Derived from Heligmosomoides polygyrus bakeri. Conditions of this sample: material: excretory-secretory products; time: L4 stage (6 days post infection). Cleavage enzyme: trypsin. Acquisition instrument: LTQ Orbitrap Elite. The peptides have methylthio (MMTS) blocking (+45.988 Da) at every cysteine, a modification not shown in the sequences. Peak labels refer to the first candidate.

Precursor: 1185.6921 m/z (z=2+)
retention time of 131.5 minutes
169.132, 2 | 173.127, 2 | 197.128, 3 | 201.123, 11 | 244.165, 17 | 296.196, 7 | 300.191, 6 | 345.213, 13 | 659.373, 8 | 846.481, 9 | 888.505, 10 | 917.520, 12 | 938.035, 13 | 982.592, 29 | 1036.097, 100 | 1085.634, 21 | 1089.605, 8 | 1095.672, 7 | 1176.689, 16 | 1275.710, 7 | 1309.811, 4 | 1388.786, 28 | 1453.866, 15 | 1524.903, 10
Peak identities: VP-CO internal 169.13, a2 173.13, VP internal 197.13, b2 201.12, y2 244.17, VVP internal 296.20, b3 300.19, y3 345.21, y6 659.37, b9 846.48, y18 2+ 888.51, b10 917.52, y19 2+ 938.04, y9 982.59, y21 2+ 1036.10, y22 2+ 1085.63, y10 1095.67, parent-H2O 2+ 1176.69, b14 1275.71, y12 1309.81, b15 1388.79, y14 1453.87, y15 1524.90
Likeliest peptide: TVVPVVGGHAGSTIIPLLSQVTPK
Est. probability: 0.99
Share of listed intensity explained: 98%
Bonds covered: 12 of 23
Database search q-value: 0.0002